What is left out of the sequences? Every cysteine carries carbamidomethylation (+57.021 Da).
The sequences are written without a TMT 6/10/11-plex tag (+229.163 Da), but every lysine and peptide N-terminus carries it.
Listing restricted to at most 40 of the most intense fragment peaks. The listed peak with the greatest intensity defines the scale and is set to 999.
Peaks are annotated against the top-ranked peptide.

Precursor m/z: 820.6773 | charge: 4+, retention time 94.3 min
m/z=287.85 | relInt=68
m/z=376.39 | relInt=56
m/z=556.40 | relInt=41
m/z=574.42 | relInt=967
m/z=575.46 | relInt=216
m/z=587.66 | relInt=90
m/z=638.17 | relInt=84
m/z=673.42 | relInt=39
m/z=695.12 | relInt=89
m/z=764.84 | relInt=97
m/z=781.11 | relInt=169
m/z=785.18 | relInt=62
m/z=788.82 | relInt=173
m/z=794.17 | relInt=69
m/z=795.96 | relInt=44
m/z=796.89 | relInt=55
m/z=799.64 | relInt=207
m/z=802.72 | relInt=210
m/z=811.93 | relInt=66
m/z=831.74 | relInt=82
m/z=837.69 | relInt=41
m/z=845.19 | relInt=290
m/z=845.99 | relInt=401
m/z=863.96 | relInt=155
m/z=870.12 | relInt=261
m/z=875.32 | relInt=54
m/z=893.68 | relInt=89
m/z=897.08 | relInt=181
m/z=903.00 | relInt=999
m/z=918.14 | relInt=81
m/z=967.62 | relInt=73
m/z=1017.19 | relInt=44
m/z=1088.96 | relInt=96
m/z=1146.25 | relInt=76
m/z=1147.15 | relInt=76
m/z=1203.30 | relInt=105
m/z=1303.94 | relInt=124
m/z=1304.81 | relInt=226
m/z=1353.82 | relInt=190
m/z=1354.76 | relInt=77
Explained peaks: y1 +K = 376.39, y3 +PT = 574.42, y3^2+ = 287.85, y4 +V = 673.42, y6 +SD = 875.32, y12^2+ = 795.96, y14^2+ +DE = 918.14, b7^2+ = 587.66, b8^2+ +T = 638.17, b9^2+ +N = 695.12, b11^2+ +GD = 781.11, b14^2+ +EPM[+15.9949] = 967.62, b16^2+ +DQ = 1088.96, b18^2+ +DL = 1203.30, b21^2+ +SDV = 1353.82, y3-H2O = 556.40, y22^2+ or b20^2+ = 1303.94, y3 M+1 = 575.46
Putative IDs:
1. SKLESGLTNGDEPM[+15.9949]DQDLSDVPTK (confident)
PTMs: oxidation on M14; Chemical formula: C130[13C]12H234N31[15N]3O51S; Theoretical neutral mass: 3278.6797 Da; Precursor mass error: +0.1 ppm; Cleavages seen: 12 of 23; Taxon: Homo sapiens

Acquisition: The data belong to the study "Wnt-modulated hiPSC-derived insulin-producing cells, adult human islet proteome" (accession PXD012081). Origin (species): Homo sapiens. The sample: run type: fraction series; material: hiPSC-derived pancreatic endocrine cells and adult pancreatic islets (mixed in TMT pool); extract: basic pH reversed-phase peptide fraction. Digestion was done with trypsin. Data were collected with CID fragmentation on Orbitrap Fusion. Expect fragment mass errors of up to 0.5 m/z.